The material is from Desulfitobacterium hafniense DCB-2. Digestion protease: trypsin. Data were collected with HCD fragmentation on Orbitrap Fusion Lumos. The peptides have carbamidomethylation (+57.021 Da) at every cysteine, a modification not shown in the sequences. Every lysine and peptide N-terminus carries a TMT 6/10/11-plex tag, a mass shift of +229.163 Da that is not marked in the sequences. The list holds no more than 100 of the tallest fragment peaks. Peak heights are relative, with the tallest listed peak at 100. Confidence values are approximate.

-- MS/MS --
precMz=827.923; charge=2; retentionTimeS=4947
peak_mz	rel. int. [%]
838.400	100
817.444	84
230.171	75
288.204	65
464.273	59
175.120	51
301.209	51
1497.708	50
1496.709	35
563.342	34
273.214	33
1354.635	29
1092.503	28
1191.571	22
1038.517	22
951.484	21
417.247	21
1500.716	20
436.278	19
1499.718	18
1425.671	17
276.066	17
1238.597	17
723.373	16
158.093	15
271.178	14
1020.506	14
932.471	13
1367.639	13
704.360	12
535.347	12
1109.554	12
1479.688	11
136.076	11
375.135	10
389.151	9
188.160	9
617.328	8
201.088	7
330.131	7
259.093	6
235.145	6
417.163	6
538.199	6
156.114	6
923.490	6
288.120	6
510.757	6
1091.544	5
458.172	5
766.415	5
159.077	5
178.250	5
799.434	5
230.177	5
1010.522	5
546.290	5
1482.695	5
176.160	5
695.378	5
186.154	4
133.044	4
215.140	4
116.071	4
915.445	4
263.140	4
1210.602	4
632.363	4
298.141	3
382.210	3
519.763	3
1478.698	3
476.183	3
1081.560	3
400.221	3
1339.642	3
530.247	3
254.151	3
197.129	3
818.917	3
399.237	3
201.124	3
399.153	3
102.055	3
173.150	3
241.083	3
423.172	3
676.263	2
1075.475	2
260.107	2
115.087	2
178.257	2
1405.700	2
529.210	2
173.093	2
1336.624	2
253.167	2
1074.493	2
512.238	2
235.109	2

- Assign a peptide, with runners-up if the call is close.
  AYVCDLSAEEIR
Confidence: confident, 99%
Could also be: nothing close

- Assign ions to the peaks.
  102.055  imm(E)
133.044  imm(C(cam))
136.076  imm(Y)
158.093  y1-NH3
159.077  int(SA)
173.093  int(AE-CO)
175.120  y1
201.088  int(AE)
201.124  int(LS)
230.171  tag ion
235.145  int(YV-CO)
241.083  int(EE-H2O)
259.093  int(EE)
260.107  int(VC)
263.140  int(YV)
271.178  y2-NH3
273.214  a1
276.066  int(CD)
288.120  int(SAE)
288.204  y2
301.209  b1
330.131  int(AEE)
375.135  int(VCD)
389.151  int(CDL)
399.237  y3-H2O
400.221  y3-NH3
417.163  int(SAEE)
417.247  y3
423.172  int(YVC)
436.278  a2
464.273  b2
476.183  int(CDLS)
535.347  a3
538.199  int(YVCD)
546.290  y4
563.342  b3
617.328  y5
695.378  a4
704.360  y6
723.373  b4
799.434  y7-H2O
817.444  y7
818.917  p-H2O^2+
838.400  b5
915.445  y8-NH3
923.490  a6
932.471  y8
951.484  b6
1010.522  a7
1020.506  b7-H2O
1038.517  b7
1074.493  y9-H2O
1075.475  y9-NH3
1081.560  a8
1091.544  b8-H2O
1092.503  y9
1109.554  b8
1191.571  y10
1210.602  a9
1238.597  b9
1336.624  y11-H2O
1339.642  a10
1354.635  y11
1367.639  b10